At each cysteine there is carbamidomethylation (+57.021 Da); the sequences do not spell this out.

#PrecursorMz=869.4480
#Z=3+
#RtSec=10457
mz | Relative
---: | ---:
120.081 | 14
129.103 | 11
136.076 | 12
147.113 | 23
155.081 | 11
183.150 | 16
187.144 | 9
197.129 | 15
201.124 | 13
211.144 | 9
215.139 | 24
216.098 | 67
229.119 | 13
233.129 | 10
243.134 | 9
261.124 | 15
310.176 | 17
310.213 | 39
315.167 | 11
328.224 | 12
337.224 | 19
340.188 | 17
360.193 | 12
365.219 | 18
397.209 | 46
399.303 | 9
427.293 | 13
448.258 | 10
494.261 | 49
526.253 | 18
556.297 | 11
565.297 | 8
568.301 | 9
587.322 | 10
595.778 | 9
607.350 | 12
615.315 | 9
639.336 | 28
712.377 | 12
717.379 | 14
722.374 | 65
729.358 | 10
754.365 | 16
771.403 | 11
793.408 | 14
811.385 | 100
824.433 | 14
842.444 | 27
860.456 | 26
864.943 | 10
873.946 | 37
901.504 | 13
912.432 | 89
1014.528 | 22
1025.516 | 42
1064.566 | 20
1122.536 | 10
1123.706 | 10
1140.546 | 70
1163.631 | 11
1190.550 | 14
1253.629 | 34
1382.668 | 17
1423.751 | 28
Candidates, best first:
1. LTLVCTTAPGPLELDLTGDLESYK [99%]
Monoisotopic mass: 2605.3197 Da; Bond coverage: 18 of 23; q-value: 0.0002; Precursor neutral mass: 2605.322 Da; Order taken from the database: L1-T2, T6-A8, P9-G10, P11-L12
Fragment ions:
* 129.103 = y1-H2O
* 136.076 = immonium Y
* 147.113 = y1
* 155.081 = int PG
* 183.150 = int PL-CO
* 187.144 = a2
* 197.129 = b2-H2O
* 201.124 = int LD-CO
* 211.144 = int PL
* 215.139 = b2
* 229.119 = int LD
* 243.134 = int LE
* 310.176 = y2
* 310.213 = b3-H2O
* 328.224 = b3
* 340.188 = int PLE
* 365.219 = int PGPL
* 397.209 = y3
* 427.293 = b4
* 494.261 = int PGPLE
* 526.253 = y4
* 568.301 = int PLELD
* 587.322 = b5
* 607.350 = int PGPLEL
* 639.336 = y5
* 754.365 = y6
* 771.403 = b7-H2O
* 811.385 = y7
* 842.444 = b8-H2O
* 860.456 = b8
* 864.943 = y16-H2O²⁺
* 873.946 = y16²⁺
* 912.432 = y8
* 1014.528 = b10
* 1025.516 = y9
* 1122.536 = y10-H2O
* 1140.546 = y10
* 1253.629 = y11
* 1382.668 = y12

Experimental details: Sample details: organism: Gallus gallus; fraction: high-pH fraction 7. Cleavage enzyme: trypsin. MS/MS on Q Exactive, fragmentation by HCD.